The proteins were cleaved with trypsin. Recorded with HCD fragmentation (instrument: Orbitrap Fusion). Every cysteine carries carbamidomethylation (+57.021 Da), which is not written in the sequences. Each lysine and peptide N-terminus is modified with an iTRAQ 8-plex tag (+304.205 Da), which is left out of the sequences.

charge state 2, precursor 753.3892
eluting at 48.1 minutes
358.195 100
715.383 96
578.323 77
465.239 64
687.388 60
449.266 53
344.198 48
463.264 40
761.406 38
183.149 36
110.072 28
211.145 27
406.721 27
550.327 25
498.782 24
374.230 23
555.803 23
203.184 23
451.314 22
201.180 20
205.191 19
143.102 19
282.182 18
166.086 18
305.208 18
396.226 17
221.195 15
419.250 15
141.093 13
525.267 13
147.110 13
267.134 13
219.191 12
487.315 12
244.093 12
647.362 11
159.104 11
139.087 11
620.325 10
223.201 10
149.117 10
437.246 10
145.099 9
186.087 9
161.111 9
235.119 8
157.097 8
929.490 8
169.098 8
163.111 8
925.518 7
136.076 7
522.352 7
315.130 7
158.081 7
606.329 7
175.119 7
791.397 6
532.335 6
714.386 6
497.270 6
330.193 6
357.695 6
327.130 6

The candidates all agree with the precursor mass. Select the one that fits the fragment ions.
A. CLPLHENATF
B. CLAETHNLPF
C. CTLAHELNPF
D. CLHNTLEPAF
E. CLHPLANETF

E

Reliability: almost certain, 99%
Annotated peaks: 166.086 -> y1 +F; 267.134 -> y2 +T; 791.397 -> y7; 465.239 -> b1 +C; 578.323 -> b2 +L; 715.383 -> b3 +H; 925.518 -> b5 +PL; 463.264 -> b5++; 498.782 -> b6++ +A; 555.803 -> b7++ +N; 620.325 -> b8++ +E; 437.246 -> a1; 550.327 -> a2; 687.388 -> a3; 282.182 -> internal PLA; 315.130 -> internal ANE; 396.226 -> internal PLAN; 525.267 -> internal PLANE; 110.072 -> immonium H